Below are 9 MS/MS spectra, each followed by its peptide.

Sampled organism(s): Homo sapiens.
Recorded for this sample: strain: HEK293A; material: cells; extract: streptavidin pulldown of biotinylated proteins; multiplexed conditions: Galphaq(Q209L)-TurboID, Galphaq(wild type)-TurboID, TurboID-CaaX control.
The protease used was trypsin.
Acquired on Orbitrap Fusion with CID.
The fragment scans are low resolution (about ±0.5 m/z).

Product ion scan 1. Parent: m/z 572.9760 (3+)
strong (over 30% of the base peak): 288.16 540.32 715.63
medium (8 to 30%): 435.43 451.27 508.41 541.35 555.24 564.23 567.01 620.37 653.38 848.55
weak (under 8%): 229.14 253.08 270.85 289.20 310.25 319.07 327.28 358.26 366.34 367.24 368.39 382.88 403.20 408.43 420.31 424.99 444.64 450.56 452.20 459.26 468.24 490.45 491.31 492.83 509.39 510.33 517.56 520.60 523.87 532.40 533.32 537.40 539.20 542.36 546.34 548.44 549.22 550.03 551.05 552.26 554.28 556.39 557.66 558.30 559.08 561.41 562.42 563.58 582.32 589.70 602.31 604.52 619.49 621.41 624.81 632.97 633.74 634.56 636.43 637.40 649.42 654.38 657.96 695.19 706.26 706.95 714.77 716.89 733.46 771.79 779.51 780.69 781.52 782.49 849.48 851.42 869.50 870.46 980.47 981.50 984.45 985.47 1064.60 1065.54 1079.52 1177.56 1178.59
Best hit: [+304.2071]-DISLDSELHDLR
Posterior probability: 99%
Modified residues: a TMTpro tag on the N-terminus
Precursor error: +2.7 ppm
Protein: Thyroid receptor-interacting protein 11 (TRIP11, Q15643)
What each peak is:
- y2, 288.16
- y3, 403.20
- b1, 420.31
- y7^2, 435.43
- y8^2, 492.83
- b2, 533.32
- y4, 540.32
- y4+i, 541.35
- p-H2O^3, 567.01
- b3-H2O, 602.31
- b3, 620.37
- b3+i, 621.41
- y5, 653.38
- y5+i, 654.38
- b10^2, 715.63
- b4, 733.46
- b5, 848.55
- b5+i, 849.48
- y7, 869.50
- y7+i, 870.46
- y8, 984.45
- y8+i, 985.47
- b7, 1064.60
- b7+i, 1065.54
- b8, 1177.56
- b8+i, 1178.59

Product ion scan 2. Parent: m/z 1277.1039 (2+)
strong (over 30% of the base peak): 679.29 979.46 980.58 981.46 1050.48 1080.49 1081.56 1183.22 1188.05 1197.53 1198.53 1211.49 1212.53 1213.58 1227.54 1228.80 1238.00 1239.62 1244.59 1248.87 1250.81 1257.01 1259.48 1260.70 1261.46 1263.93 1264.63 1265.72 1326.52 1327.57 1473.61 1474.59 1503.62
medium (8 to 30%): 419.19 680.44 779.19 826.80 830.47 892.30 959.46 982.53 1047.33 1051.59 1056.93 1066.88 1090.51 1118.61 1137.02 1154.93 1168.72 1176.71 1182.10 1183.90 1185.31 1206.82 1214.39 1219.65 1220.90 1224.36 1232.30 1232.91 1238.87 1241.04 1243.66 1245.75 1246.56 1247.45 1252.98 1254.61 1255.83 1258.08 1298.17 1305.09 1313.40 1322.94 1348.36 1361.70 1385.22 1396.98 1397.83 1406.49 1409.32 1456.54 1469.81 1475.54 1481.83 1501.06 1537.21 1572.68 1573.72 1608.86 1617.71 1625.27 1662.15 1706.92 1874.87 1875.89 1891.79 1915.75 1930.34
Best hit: [+42.0106]-AAVVQQNDLVFEFASNVMEDER
Posterior probability: 99%
Modified residues: acetylation on the N-terminus
Precursor error: +3.1 ppm
Protein: ETS-related transcription factor Elf-1 (ELF1, P32519)
What each peak is:
- y3, 419.19
- y5, 679.29
- y5+i, 680.44
- y7, 892.30
- y8, 979.46
- y8+i, 980.58
- b9, 981.46
- b9+i, 982.53
- y9, 1050.48
- y9+i, 1051.59
- b10, 1080.49
- y20^2, 1185.31
- y10, 1197.53
- y10+i, 1198.53
- b11, 1227.54
- y11, 1326.52
- y11+i, 1327.57
- y12-NH3, 1456.54
- y12, 1473.61
- y12+i, 1474.59
- b13, 1503.62
- y13, 1572.68
- y13+i, 1573.72
- b17, 1874.87
- b17+i, 1875.89

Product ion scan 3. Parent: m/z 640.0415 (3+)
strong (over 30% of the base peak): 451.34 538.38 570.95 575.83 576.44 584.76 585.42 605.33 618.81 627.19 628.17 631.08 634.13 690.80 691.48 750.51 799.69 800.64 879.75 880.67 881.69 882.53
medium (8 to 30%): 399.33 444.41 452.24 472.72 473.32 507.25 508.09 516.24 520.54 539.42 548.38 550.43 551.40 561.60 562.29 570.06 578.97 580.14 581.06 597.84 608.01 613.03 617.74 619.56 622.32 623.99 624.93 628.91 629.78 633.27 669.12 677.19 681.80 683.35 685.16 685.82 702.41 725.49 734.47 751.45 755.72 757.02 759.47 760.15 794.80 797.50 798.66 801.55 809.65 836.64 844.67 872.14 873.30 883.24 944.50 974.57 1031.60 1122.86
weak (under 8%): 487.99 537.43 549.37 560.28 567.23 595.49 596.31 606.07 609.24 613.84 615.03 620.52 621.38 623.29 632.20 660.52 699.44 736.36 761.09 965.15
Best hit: [+304.2071]-QIHNFSHLVSK[+304.2071]
Posterior probability: 99%
Modified residues: a TMTpro tag on the N-terminus and a TMTpro tag on K11
Precursor error: -2.9 ppm
Protein: Large subunit GTPase 1 homolog (LSG1, Q9H089)
What each peak is:
- b4^2, 399.33
- y5^2, 444.41
- y1, 451.34
- y1+i, 452.24
- b5^2, 472.72
- y6^2, 487.99
- b6^2, 516.24
- y2, 538.38
- y2+i, 539.42
- y7^2, 561.60
- b7^2, 584.76
- y8^2, 618.81
- p-H2O^3, 634.13
- b3, 683.35
- b9^2, 690.80
- b10^2 or y10-H2O^2, 734.47
- y4, 750.51
- y4+i, 751.45
- b4, 797.50
- b5, 944.50
- y6, 974.57
- b6, 1031.60

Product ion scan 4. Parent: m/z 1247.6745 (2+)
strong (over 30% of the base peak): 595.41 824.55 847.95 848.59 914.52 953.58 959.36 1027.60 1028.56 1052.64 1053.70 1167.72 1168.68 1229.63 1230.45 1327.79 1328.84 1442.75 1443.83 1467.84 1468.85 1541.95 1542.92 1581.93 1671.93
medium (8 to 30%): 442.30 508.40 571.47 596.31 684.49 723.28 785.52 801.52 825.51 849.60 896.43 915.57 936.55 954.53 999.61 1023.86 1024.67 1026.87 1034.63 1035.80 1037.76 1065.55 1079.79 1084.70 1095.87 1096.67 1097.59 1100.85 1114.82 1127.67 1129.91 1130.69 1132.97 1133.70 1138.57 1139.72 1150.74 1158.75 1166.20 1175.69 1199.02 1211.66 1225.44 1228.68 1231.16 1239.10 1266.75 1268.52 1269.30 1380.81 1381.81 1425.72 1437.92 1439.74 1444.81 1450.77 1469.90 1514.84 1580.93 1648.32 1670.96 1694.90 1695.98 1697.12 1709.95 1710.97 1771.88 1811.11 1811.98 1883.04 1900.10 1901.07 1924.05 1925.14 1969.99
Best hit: [+304.2071]-HELTEISNVDVETQSGK[+304.2071]
Posterior probability: 99%
Modified residues: a TMTpro tag on the N-terminus and a TMTpro tag on K17
Precursor error: +5.5 ppm
Protein: Neuroblast differentiation-associated protein AHNAK (AHNAK, Q09666)
What each peak is:
- b1, 442.30
- y2, 508.40
- b2, 571.47
- y3, 595.41
- y3+i, 596.31
- b3, 684.49
- b4, 785.52
- y5, 824.55
- y5+i, 825.51
- b5-H2O, 896.43
- b5, 914.52
- b5+i, 915.57
- y6-NH3, 936.55
- y6, 953.58
- y6+i, 954.53
- a6, 999.61
- b6, 1027.60
- b6+i, 1028.56
- y7-H2O, 1034.63
- y7, 1052.64
- y7+i, 1053.70
- y8, 1167.72
- y8+i, 1168.68
- b8-NH3, 1211.66
- b8, 1228.68
- y9, 1266.75
- b9, 1327.79
- b9+i, 1328.84
- y10, 1380.81
- y10+i, 1381.81
- b10-NH3, 1425.72
- b10, 1442.75
- b10+i, 1443.83
- y11-NH3, 1450.77
- y11, 1467.84
- y11+i, 1468.85
- b11, 1541.95
- b11+i, 1542.92
- y12, 1580.93
- b12, 1670.96
- y13, 1709.95
- y13+i, 1710.97
- b13, 1771.88
- y14, 1811.11
- b14-NH3, 1883.04
- b14, 1900.10
- b14+i, 1901.07
- y15, 1924.05
- y15+i, 1925.14
- b15-NH3, 1969.99

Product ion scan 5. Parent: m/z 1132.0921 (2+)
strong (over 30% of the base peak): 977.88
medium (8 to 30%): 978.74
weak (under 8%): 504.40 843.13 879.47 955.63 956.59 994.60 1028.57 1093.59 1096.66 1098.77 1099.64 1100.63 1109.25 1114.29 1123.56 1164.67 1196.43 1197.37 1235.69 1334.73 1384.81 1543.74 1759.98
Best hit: [+304.2071]-AQPAQEVAAVDFESNNIR
Posterior probability: 90%
Modified residues: a TMTpro tag on the N-terminus
Precursor error: +5.8 ppm
Protein: Protein moonraker (KIAA0753, Q2KHM9)
What each peak is:
- b2, 504.40
- y7, 879.47
- y8, 994.60
- b7, 1028.57
- b8, 1099.64
- b8+i, 1100.63
- b11, 1384.81
- y16, 1759.98

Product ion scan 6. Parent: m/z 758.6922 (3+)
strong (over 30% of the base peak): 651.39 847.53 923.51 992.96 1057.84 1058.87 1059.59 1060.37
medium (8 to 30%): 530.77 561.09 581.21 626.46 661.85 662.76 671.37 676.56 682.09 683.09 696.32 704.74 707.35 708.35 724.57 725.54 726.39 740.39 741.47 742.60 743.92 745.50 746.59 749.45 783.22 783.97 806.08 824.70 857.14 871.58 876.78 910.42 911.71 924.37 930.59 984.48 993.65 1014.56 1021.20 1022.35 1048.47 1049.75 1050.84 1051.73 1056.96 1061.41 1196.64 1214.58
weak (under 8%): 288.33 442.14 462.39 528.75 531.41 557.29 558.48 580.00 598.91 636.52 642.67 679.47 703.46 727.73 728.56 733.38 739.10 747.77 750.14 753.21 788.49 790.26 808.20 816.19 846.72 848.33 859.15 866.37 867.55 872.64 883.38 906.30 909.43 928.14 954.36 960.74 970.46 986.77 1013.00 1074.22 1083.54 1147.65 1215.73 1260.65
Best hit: [+304.2071]-ASYPC[+57.0215]MSLHGGIDQYDR
Posterior probability: 99%
Modified residues: a TMTpro tag on the N-terminus and carbamidomethylation on C5
Precursor error: +0.8 ppm
Protein: Probable ATP-dependent RNA helicase DDX46 (DDX46, Q7L014)
What each peak is:
- y8^2, 462.39
- y9^2, 530.77
- y4, 581.21
- b3, 626.46
- b9^2, 676.56
- y5 or y12^2, 696.32
- b10^2, 704.74
- b11-H2O^2, 724.57
- b11^2, 733.38
- b13^2, 847.53
- y7, 866.37
- b5, 883.38
- b14^2, 911.71
- y8, 923.51
- y8+i, 924.37
- b15^2, 992.96
- b6, 1014.56
- b16^2, 1050.84
- y9, 1060.37
- y9+i, 1061.41
- b7-H2O, 1083.54
- b8, 1214.58
- b8+i, 1215.73
- y11, 1260.65

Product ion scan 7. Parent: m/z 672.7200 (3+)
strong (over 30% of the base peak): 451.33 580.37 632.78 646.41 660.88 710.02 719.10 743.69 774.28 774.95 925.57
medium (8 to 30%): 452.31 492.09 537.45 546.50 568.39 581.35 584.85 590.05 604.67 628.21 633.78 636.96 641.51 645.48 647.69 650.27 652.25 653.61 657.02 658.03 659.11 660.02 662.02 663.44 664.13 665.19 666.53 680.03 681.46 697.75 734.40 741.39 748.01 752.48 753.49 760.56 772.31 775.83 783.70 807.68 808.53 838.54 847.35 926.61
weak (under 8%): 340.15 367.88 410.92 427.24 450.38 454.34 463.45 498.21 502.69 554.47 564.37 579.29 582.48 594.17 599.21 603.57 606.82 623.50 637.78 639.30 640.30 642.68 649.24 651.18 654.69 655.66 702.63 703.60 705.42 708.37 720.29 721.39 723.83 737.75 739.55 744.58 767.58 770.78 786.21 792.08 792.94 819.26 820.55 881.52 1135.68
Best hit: [+304.2071]-VTFSVSPIEATEK[+304.2071]
Posterior probability: 99%
Modified residues: a TMTpro tag on the N-terminus and a TMTpro tag on K13
Precursor error: -2.7 ppm
Protein: Microtubule-associated tumor suppressor 1 (MTUS1, Q9ULD2)
What each peak is:
- y1, 451.33
- y1+i, 452.31
- y7^2, 546.50
- b8^2, 568.39
- y2, 580.37
- y2+i, 581.35
- y8^2, 590.05
- b9^2, 632.78
- y3-H2O, 663.44
- y3, 681.46
- b11-H2O^2, 710.02
- b11^2, 719.10
- b4, 739.55
- y4, 752.48
- b12^2, 783.70
- b5-H2O, 820.55
- b5, 838.54
- y5, 881.52
- b6, 925.57
- b6+i, 926.61
- b8, 1135.68

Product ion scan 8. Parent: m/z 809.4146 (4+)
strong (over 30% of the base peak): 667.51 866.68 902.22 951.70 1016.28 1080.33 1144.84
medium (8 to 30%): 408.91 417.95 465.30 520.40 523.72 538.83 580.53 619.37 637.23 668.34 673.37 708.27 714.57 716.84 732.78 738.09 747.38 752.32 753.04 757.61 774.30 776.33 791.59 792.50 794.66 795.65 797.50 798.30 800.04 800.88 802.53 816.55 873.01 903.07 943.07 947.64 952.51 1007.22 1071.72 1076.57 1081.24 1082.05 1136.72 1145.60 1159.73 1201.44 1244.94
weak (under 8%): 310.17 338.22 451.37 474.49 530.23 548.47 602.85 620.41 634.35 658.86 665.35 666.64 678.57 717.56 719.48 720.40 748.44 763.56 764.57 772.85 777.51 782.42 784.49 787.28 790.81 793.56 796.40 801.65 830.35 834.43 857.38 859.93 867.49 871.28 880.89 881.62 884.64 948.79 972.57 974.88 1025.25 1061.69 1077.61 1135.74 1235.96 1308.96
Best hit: [+304.2071]-SQVQSLEQEVAQEEGTSQALREEAQR
Posterior probability: 99%
Modified residues: a TMTpro tag on the N-terminus
Precursor error: +6.4 ppm
Protein: Centrosomal protein of 85 kDa (CEP85, Q6P2H3)
What each peak is:
- b2, 520.40
- b3, 619.37
- b3+i, 620.41
- b9^2, 667.51
- y12^2, 673.37
- y13^2, 738.09
- b4, 747.38
- b4+i, 748.44
- y14^2, 802.53
- b5-H2O or b12^2, 816.55
- b5, 834.43
- y15^2, 866.68
- y23^3, 873.01
- y16^2, 902.22
- b6, 947.64
- b6+i, 948.79
- y17^2, 951.70
- y8, 972.57
- y18^2, 1016.28
- b7, 1076.57
- b7+i, 1077.61
- y19^2, 1080.33
- y20^2, 1144.84
- y21^2, 1201.44
- y22^2, 1244.94
- y23^2, 1308.96

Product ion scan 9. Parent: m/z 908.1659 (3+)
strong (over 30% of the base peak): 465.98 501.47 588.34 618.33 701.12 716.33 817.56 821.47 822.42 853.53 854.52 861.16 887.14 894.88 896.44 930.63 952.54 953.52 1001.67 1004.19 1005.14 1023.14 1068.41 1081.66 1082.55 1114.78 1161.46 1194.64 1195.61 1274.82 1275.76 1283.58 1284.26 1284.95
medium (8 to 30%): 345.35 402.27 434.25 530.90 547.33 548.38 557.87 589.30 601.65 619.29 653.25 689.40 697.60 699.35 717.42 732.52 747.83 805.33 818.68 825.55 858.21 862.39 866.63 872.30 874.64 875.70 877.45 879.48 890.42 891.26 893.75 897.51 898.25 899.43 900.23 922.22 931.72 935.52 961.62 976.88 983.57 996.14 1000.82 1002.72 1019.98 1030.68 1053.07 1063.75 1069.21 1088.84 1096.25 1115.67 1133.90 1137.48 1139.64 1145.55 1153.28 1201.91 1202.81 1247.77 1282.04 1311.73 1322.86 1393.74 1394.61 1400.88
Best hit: [+304.2071]-ELAAQLALSQAQLEVHQGEVQR
Posterior probability: 99%
Modified residues: a TMTpro tag on the N-terminus
Precursor error: +0.9 ppm
Protein: FYVE and coiled-coil domain-containing protein 1 (FYCO1, Q9BQS8)
What each peak is:
- y3, 402.27
- b1, 434.25
- b2, 547.33
- y5, 588.34
- y5+i, 589.30
- b3, 618.33
- b3+i, 619.29
- b4, 689.40
- y12^2, 697.60
- y6-NH3, 699.35
- b11^2, 701.12
- y6, 716.33
- y6+i, 717.42
- b5, 817.56
- b5+i, 818.68
- b13^2, 821.47
- y7, 853.53
- y7+i, 854.52
- b6, 930.63
- b6+i, 931.72
- y8-NH3 or b15^2, 935.52
- y8, 952.54
- b7, 1001.67
- b7+i, 1002.72
- b16^2, 1004.19
- y19^2, 1053.07
- b17^2, 1068.41
- y9, 1081.66
- y9+i, 1082.55
- y20^2, 1088.84
- b8, 1114.78
- b8+i, 1115.67
- b19^2, 1161.46
- y10, 1194.64
- y10+i, 1195.61
- b9 or b20-H2O^2, 1201.91
- b21^2, 1274.82
- y11, 1322.86
- y12, 1393.74
- y12+i, 1394.61
- b11, 1400.88